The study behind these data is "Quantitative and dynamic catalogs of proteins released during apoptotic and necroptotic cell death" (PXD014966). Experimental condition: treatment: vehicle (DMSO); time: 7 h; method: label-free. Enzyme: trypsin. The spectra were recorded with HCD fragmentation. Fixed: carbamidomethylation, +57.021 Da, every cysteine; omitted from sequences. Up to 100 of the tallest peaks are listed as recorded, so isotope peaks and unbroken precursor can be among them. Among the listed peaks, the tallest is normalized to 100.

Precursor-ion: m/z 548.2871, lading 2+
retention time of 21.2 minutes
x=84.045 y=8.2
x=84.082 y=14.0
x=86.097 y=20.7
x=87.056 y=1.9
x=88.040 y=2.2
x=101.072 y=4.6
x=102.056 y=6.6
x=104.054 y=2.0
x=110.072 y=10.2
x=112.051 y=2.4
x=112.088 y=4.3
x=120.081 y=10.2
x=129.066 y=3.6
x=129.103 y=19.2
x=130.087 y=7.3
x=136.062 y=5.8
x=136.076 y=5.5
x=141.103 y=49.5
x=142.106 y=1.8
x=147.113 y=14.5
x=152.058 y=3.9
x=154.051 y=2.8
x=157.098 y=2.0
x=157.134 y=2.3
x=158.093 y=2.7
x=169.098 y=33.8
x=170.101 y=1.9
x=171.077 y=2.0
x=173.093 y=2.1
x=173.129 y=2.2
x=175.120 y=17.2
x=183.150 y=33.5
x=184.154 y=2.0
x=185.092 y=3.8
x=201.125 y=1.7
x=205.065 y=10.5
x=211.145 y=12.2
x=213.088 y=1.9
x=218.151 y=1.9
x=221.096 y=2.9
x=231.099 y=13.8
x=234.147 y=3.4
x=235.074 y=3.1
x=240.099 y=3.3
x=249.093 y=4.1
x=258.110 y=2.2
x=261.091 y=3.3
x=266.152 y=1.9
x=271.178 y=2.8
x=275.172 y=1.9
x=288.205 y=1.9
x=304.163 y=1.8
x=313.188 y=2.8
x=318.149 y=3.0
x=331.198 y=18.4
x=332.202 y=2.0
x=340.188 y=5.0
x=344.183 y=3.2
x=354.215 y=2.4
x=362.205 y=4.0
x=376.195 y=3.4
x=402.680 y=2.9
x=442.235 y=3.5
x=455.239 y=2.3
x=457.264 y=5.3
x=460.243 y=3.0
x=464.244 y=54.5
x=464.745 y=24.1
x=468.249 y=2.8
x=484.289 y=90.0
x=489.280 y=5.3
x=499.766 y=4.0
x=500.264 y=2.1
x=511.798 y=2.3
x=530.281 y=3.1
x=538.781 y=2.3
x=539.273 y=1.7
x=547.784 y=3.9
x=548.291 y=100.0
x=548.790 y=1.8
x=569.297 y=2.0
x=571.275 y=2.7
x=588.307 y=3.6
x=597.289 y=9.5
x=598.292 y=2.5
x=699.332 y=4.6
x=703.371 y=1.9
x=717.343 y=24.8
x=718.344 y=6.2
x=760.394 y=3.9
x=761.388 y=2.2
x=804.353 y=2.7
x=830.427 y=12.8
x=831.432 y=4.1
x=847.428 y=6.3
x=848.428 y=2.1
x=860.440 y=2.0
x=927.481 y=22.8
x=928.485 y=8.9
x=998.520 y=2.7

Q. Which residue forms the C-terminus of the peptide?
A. Lysine [K].

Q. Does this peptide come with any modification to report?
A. No, there is none to report.

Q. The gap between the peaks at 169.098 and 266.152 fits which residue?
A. gap=97.054; residue=proline (P); residue mass=97.053

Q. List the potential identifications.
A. PAPIEQEPSK [almost certain, 99%]

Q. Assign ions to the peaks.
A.
147.113 → y1
234.147 → y2
331.198 → y3
460.243 → y4
588.307 → y5
717.343 → y6
830.427 → y7
927.481 → y8
464.244 → y8²⁺
998.520 → y9
499.766 → y9²⁺
169.098 → b2
266.152 → b3
129.103 → y1-H2O
130.087 → y1-NH3
313.188 → y3-H2O
442.235 → y4-H2O
571.275 → y5-NH3
699.332 → y6-H2O
455.239 → y8-H2O²⁺
141.103 → a2
548.291 → prec²⁺
157.098 → internal PS-CO
183.150 → internal PI-CO
185.092 → internal PS
211.145 → internal PI
240.099 → internal EQ-H2O
258.110 → internal EQ
340.188 → internal PIE
468.249 → internal PIEQ
597.289 → internal PIEQE
84.045 → imm(E-H2O)
84.082 → imm(K-NH3)
86.097 → imm(L/I)
101.072 → imm(Q)
102.056 → imm(E)
142.106 → a2 13C
170.101 → b2 13C
184.154 → internal PI-CO 13C
332.202 → y3 13C
464.745 → y8²⁺ 13C
500.264 → y9²⁺ 13C
548.790 → prec²⁺ 13C
598.292 → internal PIEQE 13C
718.344 → y6 13C
831.432 → y7 13C
928.485 → y8 13C

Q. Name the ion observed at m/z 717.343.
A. The signal at m/z 717.343 is annotated y6: the last 6 residues (EQEPSK), charge 1+.

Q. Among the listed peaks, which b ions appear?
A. b2 and b3.

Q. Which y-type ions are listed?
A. y1, y2, y3, y4, y5, y6, y7, y8 and y9.